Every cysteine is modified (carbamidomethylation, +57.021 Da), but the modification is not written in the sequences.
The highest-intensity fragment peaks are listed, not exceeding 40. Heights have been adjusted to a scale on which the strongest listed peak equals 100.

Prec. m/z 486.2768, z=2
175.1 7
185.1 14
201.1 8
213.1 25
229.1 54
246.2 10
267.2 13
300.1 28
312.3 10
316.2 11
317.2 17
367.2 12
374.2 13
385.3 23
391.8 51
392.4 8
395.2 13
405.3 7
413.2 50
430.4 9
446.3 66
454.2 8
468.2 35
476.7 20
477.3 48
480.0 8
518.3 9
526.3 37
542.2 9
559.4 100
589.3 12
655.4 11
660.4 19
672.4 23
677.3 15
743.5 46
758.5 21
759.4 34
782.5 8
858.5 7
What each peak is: 175.1 y1 | 246.2 y2 | 317.2 y3 | 446.3 y4 | 559.4 y5 | 672.4 y6 | 743.5 y7 | 858.5 y8 | 229.1 b2 | 300.1 b3 | 413.2 b4 | 526.3 b5 | 655.4 b6 | 395.2 b4-H2O | 201.1 a2 | 385.3 a4 | 477.3 precursor-H2O^2
Sequence: LDALIEAAR (99%)
Chemical formula: C42H74N12O14
Precursor error: -5.9 ppm
Intensity explained: 60%
Backbone bonds with an ion: 8 of 8
Source protein: tyrosine--tRNA ligase (AB1Y20_013694, A0AB34IGG9)
Residues: 8-16
Organism: Prymnesium parvum
Measured neutral mass: 970.539 Da

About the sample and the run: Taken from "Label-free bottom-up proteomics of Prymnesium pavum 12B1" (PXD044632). Species: Prymnesium parvum. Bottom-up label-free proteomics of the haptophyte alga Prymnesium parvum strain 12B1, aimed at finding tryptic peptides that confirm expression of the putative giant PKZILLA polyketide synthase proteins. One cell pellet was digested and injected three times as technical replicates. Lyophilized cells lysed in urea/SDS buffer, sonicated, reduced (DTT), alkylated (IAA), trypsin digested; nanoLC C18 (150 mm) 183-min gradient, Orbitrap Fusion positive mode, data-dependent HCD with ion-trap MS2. Experimental condition: strain: 12B1; material: lyophilized cell pellet; extract: tryptic peptides (urea/SDS lysate). The protease used was trypsin. Spectra from Orbitrap Fusion, fragmentation method CID. Low-resolution MS/MS; allow 0.5 m/z on fragment masses.